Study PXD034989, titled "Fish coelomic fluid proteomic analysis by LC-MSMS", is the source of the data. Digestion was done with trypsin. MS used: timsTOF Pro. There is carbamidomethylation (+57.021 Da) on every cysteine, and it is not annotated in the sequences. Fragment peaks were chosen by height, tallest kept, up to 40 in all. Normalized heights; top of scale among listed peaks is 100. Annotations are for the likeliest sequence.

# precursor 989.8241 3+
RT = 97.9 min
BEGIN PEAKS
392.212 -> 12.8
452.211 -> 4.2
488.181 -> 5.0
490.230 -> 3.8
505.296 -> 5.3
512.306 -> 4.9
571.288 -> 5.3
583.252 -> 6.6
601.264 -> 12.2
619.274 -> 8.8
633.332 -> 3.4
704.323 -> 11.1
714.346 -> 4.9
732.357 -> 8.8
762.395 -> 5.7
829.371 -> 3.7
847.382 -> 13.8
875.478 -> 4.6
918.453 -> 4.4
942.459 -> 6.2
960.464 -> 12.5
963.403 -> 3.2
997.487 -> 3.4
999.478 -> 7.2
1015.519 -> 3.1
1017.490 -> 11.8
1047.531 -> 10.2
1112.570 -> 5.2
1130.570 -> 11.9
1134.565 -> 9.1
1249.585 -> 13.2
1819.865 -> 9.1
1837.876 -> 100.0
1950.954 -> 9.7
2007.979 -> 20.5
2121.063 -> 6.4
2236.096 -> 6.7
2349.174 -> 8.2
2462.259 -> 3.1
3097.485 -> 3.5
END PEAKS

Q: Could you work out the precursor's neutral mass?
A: Neutral mass = 3 × (m/z − 1.00728) = 2966.450 Da.

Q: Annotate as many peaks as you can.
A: 392.212 -> y4; 505.296 -> y5; 762.395 -> y7; 875.478 -> y8; 1047.531 -> y10; 1134.565 -> y11; 1249.585 -> y12; 1837.876 -> y18; 1950.954 -> y19; 2007.979 -> y20; 2121.063 -> y21; 2236.096 -> y22; 2349.174 -> y23; 2462.259 -> y24; 619.274 -> b6; 732.357 -> b7; 847.382 -> b8; 960.464 -> b9; 1017.490 -> b10; 1130.570 -> b11; 1819.865 -> y18-H2O; 488.181 -> b5-H2O; 601.264 -> b6-H2O; 714.346 -> b7-H2O; 829.371 -> b8-H2O; 942.459 -> b9-H2O; 999.478 -> b10-H2O; 1112.570 -> b11-H2O; 490.230 -> int PTGFS

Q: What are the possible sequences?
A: DATMSILDIGIPTGFSVDSGDLQELSTGK
Probability correct: 99%

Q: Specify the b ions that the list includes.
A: b6, b7, b8, b9, b10 and b11.

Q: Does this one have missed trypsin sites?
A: There are none.

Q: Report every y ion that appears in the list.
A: y4, y5, y7, y8, y10, y11, y12, y18, y19, y20, y21, y22, y23 and y24.

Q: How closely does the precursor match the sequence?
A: The mass error is +2.5 ppm, as the calculated m/z is 989.8216.